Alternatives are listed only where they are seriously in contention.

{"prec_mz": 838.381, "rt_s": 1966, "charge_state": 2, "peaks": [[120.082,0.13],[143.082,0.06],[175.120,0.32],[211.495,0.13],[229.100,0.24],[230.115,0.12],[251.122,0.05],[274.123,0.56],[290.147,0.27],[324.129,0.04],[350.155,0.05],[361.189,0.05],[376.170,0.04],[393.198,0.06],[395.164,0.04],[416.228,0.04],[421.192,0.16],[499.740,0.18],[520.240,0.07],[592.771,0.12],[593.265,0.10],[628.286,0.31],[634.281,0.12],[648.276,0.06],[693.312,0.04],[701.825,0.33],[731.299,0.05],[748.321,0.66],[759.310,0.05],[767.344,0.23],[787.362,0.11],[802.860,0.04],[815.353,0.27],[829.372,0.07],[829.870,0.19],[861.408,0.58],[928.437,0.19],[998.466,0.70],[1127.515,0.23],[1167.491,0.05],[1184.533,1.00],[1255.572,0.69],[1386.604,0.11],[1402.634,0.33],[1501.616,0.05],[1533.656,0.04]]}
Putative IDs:
- AAMFAGEHINNTEDR [high, 99%]
Mods: none | Chemical formula: C69H106N22O25S | Calculated mass: 1674.7420 Da | Intensity explained: 89% | Protein match: Glucose-6-phosphate isomerase (pgi, Q57F73) | Order taken from the database: T12-E13
Assignments: 175.120 = y1 | 290.147 = y2 | 520.240 = y4 | 634.281 = y5 | 748.321 = y6 | 861.408 = y7 | 998.466 = y8 | 499.740 = y8 2+ | 1127.515 = y9 | 1184.533 = y10 | 592.771 = y10 2+ | 1255.572 = y11 | 628.286 = y11 2+ | 1402.634 = y12 | 701.825 = y12 2+ | 767.344 = y13 2+ | 802.860 = y14 2+ | 143.082 = b2 | 274.123 = b3 | 421.192 = b4 | 815.353 = b8 | 928.437 = b9 | 1386.604 = b13 | 731.299 = y6-NH3 | 693.312 = y12-NH3 2+ | 393.198 = a4 | 787.362 = a8 | 829.372 = precursor-H2O 2+ | 829.870 = precursor-NH3 2+ | 324.129 = GEH internal | 350.155 = AMF internal | 120.082 = immonium F

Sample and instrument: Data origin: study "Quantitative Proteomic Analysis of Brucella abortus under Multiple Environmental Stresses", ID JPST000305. Sample origin: Brucella abortus. Recorded for this sample: strain: 104-M; material: cells. Digestion was done with trypsin. Instrument: Q Exactive.